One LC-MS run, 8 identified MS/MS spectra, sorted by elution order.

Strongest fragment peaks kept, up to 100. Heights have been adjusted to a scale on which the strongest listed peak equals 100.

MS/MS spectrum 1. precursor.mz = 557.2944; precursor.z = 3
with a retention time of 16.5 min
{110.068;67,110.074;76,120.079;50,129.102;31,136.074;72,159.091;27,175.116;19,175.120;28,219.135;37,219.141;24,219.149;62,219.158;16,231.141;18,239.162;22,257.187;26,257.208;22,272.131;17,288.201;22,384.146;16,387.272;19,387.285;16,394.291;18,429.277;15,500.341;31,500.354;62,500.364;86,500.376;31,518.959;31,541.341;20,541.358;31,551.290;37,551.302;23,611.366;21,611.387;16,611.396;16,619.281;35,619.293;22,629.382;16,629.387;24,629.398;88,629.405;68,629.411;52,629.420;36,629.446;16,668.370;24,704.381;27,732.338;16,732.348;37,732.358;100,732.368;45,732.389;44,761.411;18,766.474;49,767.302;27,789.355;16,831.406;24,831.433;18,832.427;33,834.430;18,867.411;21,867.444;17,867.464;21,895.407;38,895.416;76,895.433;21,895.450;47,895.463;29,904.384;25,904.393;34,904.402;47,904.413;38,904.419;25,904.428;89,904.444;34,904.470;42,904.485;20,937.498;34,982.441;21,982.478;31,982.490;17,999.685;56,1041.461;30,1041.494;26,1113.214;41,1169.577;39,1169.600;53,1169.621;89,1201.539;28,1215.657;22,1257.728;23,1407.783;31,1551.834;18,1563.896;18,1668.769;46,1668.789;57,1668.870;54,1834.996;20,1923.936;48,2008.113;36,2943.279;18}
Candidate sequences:
1) DRELAFGDHELVIR | 99%
Measured neutral mass: 1668.861 Da
Residues the ladder does not order: D1-R2, E3-F6, G7-D8
Fragment annotation: 175.120 = y1; 288.201 = y2; 387.272 = y3; 500.354 = y4; 629.398 = y5; 272.131 = b2; 732.368 = b6; 904.413 = b8; 1041.461 = b9; 611.387 = y5-H2O; 384.146 = b3-NH3; 551.290 = precursor-H2O+++; 110.074 = imm(H); 120.079 = imm(F)

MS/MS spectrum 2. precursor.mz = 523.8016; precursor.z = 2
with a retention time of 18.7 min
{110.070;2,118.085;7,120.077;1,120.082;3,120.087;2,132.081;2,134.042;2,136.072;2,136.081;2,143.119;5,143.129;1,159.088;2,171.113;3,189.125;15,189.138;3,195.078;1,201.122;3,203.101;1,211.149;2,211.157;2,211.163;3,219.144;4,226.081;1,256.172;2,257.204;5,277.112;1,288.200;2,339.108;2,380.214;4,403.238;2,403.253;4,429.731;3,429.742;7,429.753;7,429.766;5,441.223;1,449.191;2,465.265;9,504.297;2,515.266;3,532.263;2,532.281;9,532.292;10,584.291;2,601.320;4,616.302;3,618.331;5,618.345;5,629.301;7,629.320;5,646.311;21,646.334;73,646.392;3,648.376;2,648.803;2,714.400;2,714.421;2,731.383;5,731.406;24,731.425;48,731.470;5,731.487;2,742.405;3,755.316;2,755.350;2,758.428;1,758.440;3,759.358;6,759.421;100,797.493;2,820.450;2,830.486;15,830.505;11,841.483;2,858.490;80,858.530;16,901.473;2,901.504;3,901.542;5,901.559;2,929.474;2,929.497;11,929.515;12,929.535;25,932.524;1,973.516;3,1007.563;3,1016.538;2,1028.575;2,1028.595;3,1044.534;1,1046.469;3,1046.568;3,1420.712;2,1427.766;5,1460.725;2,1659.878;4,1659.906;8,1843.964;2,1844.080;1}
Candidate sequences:
1) RVFENIVAV | 99%
Measured neutral mass: 1045.589 Da
Residues the ladder does not order: R1-V2
Fragment annotation: 118.085 = y1; 189.125 = y2; 256.172 = b2; 403.238 = b3; 532.292 = b4; 646.334 = b5; 759.421 = b6; 380.214 = b6++; 858.490 = b7; 429.742 = b7++; 929.515 = b8; 465.265 = b8++; 171.113 = y2-H2O; 515.266 = b4-NH3; 629.301 = b5-NH3; 504.297 = a4; 731.425 = a6; 830.486 = a7; 120.082 = imm(F)

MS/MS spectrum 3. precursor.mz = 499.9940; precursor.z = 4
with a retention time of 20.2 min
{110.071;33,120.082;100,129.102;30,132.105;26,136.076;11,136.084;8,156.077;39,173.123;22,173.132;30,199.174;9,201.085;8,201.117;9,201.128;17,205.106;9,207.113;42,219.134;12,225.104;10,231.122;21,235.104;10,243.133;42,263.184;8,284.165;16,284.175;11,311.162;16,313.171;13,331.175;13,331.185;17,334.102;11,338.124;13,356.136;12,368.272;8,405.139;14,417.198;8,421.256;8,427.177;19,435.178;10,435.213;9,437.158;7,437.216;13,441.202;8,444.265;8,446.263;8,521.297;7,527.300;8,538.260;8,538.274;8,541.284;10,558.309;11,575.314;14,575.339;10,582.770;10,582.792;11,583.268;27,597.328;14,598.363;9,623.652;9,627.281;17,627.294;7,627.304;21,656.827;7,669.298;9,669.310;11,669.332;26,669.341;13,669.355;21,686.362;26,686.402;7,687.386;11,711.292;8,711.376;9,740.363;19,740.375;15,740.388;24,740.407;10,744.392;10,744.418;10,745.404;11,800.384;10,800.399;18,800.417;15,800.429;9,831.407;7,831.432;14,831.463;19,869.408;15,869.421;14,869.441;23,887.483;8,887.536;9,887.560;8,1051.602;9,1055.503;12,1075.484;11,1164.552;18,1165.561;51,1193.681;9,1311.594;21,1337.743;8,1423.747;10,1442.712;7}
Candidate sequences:
1) KMALNQFSDMSFAEIKH | 99%
Measured neutral mass: 1995.947 Da
Residues the ladder does not order: K1-M2, S8-M10, A13-I15
Fragment annotation: 156.077 = y1; 284.175 = y2; 597.328 = y5; 744.392 = y6; 831.432 = y7; 1164.552 = y10; 582.770 = y10++; 1311.594 = y11; 869.421 = y15++; 435.213 = y15++++; 331.175 = b3; 444.265 = b4; 558.309 = b5; 686.362 = b6; 627.281 = b11++; 313.171 = b3-H2O; 541.284 = b5-NH3; 669.341 = b6-NH3; 110.071 = imm(H); 120.082 = imm(F)

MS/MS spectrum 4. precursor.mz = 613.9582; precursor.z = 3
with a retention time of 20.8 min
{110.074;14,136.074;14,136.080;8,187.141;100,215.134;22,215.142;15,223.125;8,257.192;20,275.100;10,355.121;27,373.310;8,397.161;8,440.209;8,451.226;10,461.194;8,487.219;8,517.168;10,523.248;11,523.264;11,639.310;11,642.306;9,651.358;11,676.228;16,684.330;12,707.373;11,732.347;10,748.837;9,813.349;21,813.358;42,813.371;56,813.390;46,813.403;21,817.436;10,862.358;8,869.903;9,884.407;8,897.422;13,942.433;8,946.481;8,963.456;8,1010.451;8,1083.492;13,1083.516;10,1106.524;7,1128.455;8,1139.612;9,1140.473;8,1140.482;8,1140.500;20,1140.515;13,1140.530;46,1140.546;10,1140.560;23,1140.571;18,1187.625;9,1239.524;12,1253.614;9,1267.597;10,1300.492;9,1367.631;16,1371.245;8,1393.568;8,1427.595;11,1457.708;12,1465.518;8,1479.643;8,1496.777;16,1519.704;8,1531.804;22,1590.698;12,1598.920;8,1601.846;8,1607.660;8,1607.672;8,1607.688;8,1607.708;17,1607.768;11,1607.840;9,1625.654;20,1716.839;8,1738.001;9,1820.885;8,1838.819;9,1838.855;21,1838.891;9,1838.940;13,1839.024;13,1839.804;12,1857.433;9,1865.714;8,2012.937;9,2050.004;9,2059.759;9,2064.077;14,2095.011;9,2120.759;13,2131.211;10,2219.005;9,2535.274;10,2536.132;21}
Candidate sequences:
1) TIEENIGWMDKNFDK | 99%
Measured neutral mass: 1838.853 Da
Residues the ladder does not order: M9-D10, N12-K15
Fragment annotation: 523.248 = y4; 651.358 = y5; 897.422 = y7; 1083.492 = y8; 1140.515 = y9; 1253.614 = y10; 1367.631 = y11; 684.330 = y11++; 748.837 = y12++; 813.371 = y13++; 869.903 = y14++; 215.142 = b2; 440.209 = y7-H2O++; 1479.643 = y12-NH3; 1607.708 = y13-H2O; 187.141 = a2

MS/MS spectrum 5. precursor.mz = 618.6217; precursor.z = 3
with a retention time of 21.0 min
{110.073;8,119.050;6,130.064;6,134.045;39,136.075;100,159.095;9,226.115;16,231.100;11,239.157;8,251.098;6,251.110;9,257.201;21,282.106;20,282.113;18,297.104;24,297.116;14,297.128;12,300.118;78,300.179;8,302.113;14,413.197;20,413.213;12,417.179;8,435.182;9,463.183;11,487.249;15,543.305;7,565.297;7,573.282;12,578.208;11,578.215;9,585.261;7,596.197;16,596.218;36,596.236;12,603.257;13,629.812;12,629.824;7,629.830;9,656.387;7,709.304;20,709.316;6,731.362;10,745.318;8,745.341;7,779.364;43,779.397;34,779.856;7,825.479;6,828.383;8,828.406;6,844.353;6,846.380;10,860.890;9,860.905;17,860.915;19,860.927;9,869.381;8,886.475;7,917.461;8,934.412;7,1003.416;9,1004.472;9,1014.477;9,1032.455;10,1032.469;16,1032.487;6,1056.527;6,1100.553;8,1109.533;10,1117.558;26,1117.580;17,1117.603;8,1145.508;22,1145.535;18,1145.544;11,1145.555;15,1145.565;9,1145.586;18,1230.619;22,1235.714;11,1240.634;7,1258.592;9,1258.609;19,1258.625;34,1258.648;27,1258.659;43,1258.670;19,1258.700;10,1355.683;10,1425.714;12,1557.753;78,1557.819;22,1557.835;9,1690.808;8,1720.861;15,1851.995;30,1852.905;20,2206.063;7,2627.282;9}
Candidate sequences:
1) DKEETKDWILPSDYD | 99%
Measured neutral mass: 1852.843 Da
Residues the ladder does not order: D1-T5, S12-D13
Fragment annotation: 134.045 = y1; 297.104 = y2; 596.218 = y5; 709.304 = y6; 603.257 = b5; 731.362 = b6; 846.380 = b7; 1032.469 = b8; 1145.544 = b9; 573.282 = b9++; 1258.625 = b10; 629.824 = b10++; 1355.683 = b11; 1557.753 = b13; 779.364 = b13++; 860.905 = b14++; 578.208 = y5-H2O; 226.115 = b2-H2O; 585.261 = b5-H2O; 828.383 = b7-H2O; 1240.634 = b10-H2O; 1425.714 = b12-NH3; 1004.472 = a8; 1117.558 = a9; 282.106 = int. PSD-H2O; 300.118 = int. PSD; 463.183 = int. PSDY; 136.075 = imm(Y)

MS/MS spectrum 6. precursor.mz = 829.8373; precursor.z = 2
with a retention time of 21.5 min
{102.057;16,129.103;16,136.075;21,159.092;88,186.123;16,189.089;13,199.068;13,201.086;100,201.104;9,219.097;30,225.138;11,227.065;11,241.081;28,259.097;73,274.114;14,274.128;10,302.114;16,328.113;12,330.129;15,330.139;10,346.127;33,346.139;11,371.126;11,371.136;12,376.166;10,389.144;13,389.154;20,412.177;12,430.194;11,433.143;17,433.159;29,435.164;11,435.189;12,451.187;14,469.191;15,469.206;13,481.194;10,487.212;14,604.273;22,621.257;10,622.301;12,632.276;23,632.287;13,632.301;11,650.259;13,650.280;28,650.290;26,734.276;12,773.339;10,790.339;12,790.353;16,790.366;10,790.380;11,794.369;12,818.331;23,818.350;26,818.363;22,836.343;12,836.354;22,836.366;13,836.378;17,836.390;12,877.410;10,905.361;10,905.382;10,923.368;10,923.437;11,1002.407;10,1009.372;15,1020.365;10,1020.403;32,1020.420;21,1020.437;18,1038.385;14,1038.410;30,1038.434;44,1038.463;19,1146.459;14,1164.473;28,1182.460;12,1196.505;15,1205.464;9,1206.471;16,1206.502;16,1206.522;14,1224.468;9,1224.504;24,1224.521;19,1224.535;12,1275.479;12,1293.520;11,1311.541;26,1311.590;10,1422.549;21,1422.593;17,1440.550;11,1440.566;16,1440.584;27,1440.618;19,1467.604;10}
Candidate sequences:
1) EDGKGYWSDWSEEA | 99%
Measured neutral mass: 1657.660 Da
Residues the ladder does not order: E1-K4, S8-D9, E13-A14
Fragment annotation: 219.097 = y2; 435.164 = y4; 621.257 = y5; 1009.372 = y8; 430.194 = b4; 487.212 = b5; 650.280 = b6; 836.354 = b7; 1038.410 = b9; 1224.504 = b10; 1311.541 = b11; 1440.566 = b12; 201.086 = y2-H2O; 330.129 = y3-H2O; 227.065 = b2-H2O; 412.177 = b4-H2O; 469.206 = b5-H2O; 632.276 = b6-H2O; 818.350 = b7-H2O; 905.382 = b8-H2O; 1020.403 = b9-H2O; 1206.471 = b10-H2O; 1293.520 = b11-H2O; 1422.549 = b12-H2O; 1196.505 = a10; 371.136 = int. WSD-H2O; 389.144 = int. WSD; 136.075 = imm(Y); 159.092 = imm(W)

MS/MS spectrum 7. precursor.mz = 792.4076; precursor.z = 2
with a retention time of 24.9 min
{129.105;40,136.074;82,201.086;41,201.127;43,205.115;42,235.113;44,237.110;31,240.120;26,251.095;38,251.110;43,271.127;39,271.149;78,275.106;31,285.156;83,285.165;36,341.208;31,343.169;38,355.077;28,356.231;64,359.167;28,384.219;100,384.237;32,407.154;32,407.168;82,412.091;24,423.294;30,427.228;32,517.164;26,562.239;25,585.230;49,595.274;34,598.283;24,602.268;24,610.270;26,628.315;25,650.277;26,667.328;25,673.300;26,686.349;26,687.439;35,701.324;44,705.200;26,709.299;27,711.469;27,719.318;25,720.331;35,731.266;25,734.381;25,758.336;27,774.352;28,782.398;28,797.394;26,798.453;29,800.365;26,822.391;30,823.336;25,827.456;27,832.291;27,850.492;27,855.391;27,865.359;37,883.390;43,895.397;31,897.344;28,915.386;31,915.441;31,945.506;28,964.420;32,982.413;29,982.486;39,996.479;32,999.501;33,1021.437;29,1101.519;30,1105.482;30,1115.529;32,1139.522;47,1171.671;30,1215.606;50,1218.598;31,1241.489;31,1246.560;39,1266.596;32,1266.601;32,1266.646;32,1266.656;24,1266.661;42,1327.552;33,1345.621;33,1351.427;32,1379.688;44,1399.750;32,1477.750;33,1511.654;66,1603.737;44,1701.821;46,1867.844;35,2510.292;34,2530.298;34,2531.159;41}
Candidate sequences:
1) AVNVVDFDDKYIVS | 90%
Measured neutral mass: 1582.801 Da
Residues the ladder does not order: A1-N3, D6-Y11, V13-S14
Fragment annotation: 205.115 = y2; 1101.519 = y9; 285.156 = b3; 384.219 = b4; 1266.601 = b11; 1379.688 = b12; 822.391 = y7-NH3; 356.231 = a4; 136.074 = imm(Y)

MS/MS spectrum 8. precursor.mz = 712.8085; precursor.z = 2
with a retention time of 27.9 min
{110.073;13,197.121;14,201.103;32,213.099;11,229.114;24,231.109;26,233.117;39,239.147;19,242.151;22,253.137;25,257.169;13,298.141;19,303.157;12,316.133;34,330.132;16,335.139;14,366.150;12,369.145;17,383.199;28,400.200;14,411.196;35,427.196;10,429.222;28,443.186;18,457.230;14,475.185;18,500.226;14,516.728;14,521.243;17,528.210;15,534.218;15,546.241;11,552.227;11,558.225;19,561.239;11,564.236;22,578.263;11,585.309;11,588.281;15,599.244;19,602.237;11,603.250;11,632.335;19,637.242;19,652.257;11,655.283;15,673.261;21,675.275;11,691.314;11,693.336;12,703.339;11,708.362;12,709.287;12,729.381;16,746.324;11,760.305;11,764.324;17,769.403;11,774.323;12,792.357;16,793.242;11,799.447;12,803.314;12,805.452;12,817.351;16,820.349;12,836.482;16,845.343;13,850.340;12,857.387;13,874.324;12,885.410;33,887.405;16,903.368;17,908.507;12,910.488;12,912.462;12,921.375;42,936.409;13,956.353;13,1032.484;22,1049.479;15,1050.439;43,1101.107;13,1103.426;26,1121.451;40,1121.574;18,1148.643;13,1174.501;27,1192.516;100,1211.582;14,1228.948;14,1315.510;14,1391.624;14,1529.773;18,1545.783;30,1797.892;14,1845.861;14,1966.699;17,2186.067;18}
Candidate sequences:
1) EADLEDFTEAAVD | 98%
Measured neutral mass: 1423.602 Da
Residues the ladder does not order: E1-D6, V12-D13
Fragment annotation: 233.117 = y2; 673.261 = b6; 820.349 = b7; 921.375 = b8; 1050.439 = b9; 1121.451 = b10; 1192.516 = b11; 411.196 = b4-H2O; 903.368 = b8-H2O; 1174.501 = b11-H2O

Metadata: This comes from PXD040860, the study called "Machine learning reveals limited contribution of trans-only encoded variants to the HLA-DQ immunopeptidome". This one is from Homo sapiens. HLA-DQ-bound peptides were purified with an HLA-DQ-specific antibody from 16 HLA-homozygous B lymphoblastoid cell lines covering 14 frequent HLA-DQ molecules. The data were used to train and evaluate a peptide presentation predictor and to test whether trans-only HLA-DQ alpha/beta variants contribute to the HLA-DQ immunopeptidome. Each cell line's eluate was fractionated by reversed-phase HPLC, and each fraction was run separately. Conditions of this sample: run type: fraction series; strain: IHW09004; material: HLA-homozygous B lymphoblastoid cells; medium: RPMI with 15% fetal bovine serum and sodium pyruvate; extract: HLA-DQ-bound peptides (SPVL3 antibody affinity eluate); fraction: RP-HPLC fraction 22. The peptides were measured without protease digestion. Mass spectrometer: TripleTOF 5600.